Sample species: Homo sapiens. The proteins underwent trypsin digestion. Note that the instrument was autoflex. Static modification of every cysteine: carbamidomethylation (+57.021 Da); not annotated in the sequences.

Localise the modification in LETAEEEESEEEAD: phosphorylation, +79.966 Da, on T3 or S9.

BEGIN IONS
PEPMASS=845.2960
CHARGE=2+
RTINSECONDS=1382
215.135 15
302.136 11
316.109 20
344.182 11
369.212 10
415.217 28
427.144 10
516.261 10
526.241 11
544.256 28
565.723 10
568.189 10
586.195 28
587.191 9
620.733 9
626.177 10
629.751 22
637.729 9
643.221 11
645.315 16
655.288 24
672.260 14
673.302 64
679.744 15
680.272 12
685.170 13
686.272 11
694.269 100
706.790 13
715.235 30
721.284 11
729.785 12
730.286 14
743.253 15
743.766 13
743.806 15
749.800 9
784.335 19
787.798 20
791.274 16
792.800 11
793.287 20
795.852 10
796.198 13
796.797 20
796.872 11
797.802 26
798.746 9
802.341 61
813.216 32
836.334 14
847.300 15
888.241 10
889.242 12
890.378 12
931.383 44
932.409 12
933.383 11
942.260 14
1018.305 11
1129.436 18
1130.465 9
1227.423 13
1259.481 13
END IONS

A modification at S9 accounts for b6 at 673.302, b7 at 802.341 and b8 at 931.383, whereas one at T3 does not. The modified site is S9, giving LETAEEEES[Phospho]EEEAD.

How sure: firm, 99%
Peaks accounted for:
  673.302 b6
  802.341 b7
  931.383 b8
  415.217 b4
  544.256 b5
  655.288 b6-H2O
  316.109 y3-H2O
  784.335 b7-H2O
  1129.436 b10-H3PO4
  215.135 a2
  1227.423 b10
  344.182 b3
  526.241 b5-H2O
  888.241 y7
  516.261 a5